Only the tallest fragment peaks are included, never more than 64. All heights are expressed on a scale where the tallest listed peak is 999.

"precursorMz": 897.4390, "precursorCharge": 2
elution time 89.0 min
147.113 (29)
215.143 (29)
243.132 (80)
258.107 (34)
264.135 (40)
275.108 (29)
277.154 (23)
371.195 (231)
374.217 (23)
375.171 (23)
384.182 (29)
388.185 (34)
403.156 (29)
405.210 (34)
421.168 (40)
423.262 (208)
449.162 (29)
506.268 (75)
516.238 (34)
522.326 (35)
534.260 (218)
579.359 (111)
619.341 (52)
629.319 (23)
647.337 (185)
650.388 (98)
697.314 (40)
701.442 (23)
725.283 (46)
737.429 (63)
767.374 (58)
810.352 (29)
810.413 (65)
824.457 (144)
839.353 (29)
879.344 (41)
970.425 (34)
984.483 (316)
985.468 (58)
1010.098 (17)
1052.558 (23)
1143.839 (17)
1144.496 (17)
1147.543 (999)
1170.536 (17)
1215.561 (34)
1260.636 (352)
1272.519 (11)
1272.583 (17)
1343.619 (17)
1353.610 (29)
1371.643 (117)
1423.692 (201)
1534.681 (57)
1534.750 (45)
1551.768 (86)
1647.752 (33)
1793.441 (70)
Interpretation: LEQYIYC[+57.0215]SSAGVYLK
Estimated confidence: 0.99
Modifications: carbamidomethylation on C7; Chemical formula: C82H124N18O25S; Precursor error: -4.0 ppm; Matched intensity: 81%; Bonds covered: 13 of 14; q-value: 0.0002; Measured neutral mass: 1792.863 Da
Annotated peaks:
  147.113 y1+
  215.143 a2+
  243.132 b2+
  258.107 int(EQ)
  277.154 int(YI)
  371.195 b3+
  423.262 y3+
  516.238 b4-H2O+
  522.326 y4+
  534.260 b4+
  579.359 y5+
  629.319 b5-H2O+
  647.337 b5+
  650.388 y6+
  737.429 y7+
  767.374 y13-H2O++
  810.413 b6+
  824.457 y8+
  970.425 b7+
  984.483 y9+
  1144.496 b9+
  1147.543 y10+
  1260.636 y11+
  1353.610 b12-H2O+
  1371.643 b12+
  1423.692 y12+
  1534.681 b13+
  1534.750 y13-NH3+
  1551.768 y13+
  1647.752 b14+

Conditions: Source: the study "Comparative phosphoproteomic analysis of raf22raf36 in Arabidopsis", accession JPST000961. Origin (species): Arabidopsis thaliana. Digestion protease: trypsin. Spectra were acquired on TripleTOF 5600.